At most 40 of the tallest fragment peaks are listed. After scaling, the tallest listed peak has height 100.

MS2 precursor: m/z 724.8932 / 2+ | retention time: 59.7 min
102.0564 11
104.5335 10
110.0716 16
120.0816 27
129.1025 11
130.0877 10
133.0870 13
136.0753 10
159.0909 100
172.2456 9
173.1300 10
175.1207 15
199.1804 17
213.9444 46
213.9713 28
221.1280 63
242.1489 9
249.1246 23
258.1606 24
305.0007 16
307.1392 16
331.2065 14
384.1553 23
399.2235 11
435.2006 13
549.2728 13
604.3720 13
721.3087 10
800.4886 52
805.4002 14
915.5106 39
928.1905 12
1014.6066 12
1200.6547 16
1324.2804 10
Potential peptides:
1. TFWVDPVSGTIVK [0.90]
Share of listed intensity explained: 50%
Interpreted peaks:
604.3720 y6
800.4886 y8
915.5106 y9
1200.6547 y11
249.1246 b2
435.2006 b3
129.1025 y1-H2O
130.0877 y1-NH3
221.1280 a2
120.0816 imm(F)
159.0909 imm(W)

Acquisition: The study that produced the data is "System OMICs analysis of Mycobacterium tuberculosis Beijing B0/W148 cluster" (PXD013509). The sample comes from Mycobacterium tuberculosis. The digestion used trypsin. Measured on Q Exactive.